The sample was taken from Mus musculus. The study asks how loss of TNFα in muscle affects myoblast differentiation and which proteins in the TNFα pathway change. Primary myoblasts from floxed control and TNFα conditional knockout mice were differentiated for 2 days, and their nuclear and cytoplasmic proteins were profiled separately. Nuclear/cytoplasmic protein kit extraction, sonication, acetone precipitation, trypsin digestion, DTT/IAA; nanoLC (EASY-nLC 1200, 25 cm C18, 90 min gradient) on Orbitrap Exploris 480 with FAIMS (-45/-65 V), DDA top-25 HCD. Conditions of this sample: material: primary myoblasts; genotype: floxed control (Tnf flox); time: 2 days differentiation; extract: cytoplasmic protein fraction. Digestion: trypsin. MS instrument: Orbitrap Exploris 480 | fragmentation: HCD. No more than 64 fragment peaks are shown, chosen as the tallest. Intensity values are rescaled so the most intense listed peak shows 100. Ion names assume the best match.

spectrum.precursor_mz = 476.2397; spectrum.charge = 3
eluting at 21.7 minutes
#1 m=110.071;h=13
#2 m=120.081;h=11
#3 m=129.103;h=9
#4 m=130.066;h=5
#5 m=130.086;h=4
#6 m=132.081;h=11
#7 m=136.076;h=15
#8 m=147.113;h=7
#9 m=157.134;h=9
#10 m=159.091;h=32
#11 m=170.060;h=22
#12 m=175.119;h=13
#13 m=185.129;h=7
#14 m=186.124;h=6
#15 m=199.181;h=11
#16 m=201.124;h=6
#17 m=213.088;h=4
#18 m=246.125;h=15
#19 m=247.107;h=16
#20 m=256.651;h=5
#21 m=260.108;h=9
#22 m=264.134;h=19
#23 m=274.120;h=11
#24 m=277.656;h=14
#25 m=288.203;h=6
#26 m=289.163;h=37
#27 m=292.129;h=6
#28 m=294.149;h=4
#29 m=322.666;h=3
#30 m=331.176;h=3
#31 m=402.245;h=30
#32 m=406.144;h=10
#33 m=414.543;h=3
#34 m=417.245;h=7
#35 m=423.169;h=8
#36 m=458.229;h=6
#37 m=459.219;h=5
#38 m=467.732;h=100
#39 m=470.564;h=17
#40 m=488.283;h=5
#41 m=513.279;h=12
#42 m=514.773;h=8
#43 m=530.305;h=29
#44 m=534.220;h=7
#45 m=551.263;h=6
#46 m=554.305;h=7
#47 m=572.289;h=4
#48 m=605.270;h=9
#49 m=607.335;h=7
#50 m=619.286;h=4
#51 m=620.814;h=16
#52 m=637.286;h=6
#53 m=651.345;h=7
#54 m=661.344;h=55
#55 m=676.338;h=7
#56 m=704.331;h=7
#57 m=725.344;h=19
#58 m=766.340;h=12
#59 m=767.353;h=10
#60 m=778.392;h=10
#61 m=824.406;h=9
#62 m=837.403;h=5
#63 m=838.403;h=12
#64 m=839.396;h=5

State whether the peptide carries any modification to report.
Negative.

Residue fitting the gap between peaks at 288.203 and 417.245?
The gap amounts to 129.042; the matching residue is glutamate (E) at residue mass 129.043.

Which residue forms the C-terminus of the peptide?
Arginine (R).

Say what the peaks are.
mz,ion
175.12,y1 +R
288.20,y2 +L
417.25,y3 +E
554.31,y4 +H
277.66,y4++
778.39,y6 +SH
458.23,y7++ +H
514.77,y8++ +L
572.29,y9++ +D
620.81,y10++ +P
470.56,parent-NH3+++
110.07,immonium H
159.09,immonium W

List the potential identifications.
{"WPDLHSHHELR": "99%"}
Likely also present: QYMQLGGR, 2+, precursor 476.74. Ions: y3 289.16, b2 292.13, y4 402.25, b3 423.17, y5 530.31, y6 661.34, y7 824.41